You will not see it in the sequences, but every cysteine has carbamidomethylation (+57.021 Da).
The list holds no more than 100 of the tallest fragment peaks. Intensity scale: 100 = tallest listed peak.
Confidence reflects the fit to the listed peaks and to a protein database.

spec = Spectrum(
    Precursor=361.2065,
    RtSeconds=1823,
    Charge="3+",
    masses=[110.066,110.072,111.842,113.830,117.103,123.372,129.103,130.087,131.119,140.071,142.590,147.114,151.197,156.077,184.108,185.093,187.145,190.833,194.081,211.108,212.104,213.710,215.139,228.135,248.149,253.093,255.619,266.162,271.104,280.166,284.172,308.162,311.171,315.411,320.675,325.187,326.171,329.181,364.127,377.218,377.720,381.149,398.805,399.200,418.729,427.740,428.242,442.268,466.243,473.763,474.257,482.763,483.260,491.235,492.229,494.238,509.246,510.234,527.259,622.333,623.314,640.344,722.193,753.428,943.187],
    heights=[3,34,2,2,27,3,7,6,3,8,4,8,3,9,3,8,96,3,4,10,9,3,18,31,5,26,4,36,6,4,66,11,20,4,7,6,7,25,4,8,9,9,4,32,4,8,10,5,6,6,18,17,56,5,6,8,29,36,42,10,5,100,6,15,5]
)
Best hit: VQTLLQDHK
Assignment confidence: 0.80
Other contenders: VQTLLQN(+0.98)HK (0.10)
More than one peptide fits the precursor and some of the fragments.
Measured neutral mass: 1080.598 Da
Explained peaks (first sequence):
immonium H 110.072
y1-H2O 129.103
y1-NH3 130.087
y2 2+ 142.590
y1 147.114
internal TL-CO 187.145
b2-NH3 211.108
internal TL 215.139
b2 228.135
internal DH 253.093
y4-NH3 2+ 255.619
y2-H2O 266.162
y2 284.172
b3-H2O 311.171
y5 2+ 320.675
b3 329.181
y6 2+ 377.218
y3 399.200
y7 2+ 427.740
b4 442.268
y8-H2O 2+ 482.763
y8-NH3 2+ 483.260
internal LQDH 494.238
y4-H2O 509.246
y4-NH3 510.234
y4 527.259
y5-H2O 622.333
y5-NH3 623.314
y5 640.344
y6 753.428

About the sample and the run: Source organism: Homo sapiens. enzyme=trypsin. Precursor fragmentation: HCD.